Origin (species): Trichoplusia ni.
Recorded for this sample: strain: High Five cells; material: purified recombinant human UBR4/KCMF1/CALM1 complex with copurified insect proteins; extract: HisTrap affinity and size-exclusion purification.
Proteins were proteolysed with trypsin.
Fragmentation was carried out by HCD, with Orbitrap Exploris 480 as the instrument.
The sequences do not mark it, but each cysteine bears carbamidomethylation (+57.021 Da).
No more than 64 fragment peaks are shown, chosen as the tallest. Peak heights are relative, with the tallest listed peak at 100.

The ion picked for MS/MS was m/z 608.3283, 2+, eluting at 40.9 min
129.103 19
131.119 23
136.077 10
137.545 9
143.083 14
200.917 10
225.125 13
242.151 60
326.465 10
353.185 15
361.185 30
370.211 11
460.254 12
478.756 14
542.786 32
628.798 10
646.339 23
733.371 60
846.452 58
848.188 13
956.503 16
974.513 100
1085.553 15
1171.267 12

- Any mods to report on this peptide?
  Modifications to report: none.

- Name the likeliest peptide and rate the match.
  IQQLSWVGER
Probability correct: 0.99

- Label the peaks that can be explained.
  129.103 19 ?
131.119 23 ?
136.077 10 ?
137.545 9 ?
143.083 14 ?
200.917 10 ?
225.125 13 b2-NH3
242.151 60 b2
326.465 10 ?
353.185 15 b3-NH3
361.185 30 y3
370.211 11 b3
460.254 12 y4
478.756 14 y8-H2O++
542.786 32 y9-H2O++
628.798 10 ?
646.339 23 y5
733.371 60 y6
846.452 58 y7
848.188 13 ?
956.503 16 y8-H2O
974.513 100 y8
1085.553 15 y9-NH3
1171.267 12 ?

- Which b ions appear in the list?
  b2 and b3.

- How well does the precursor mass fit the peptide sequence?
  Referenced to the computed m/z of 608.3277, the error is +1.0 ppm.

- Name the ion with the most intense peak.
  The signal at m/z 974.513 corresponds to y8, namely the last 8 residues (QLSWVGER), charge 1+.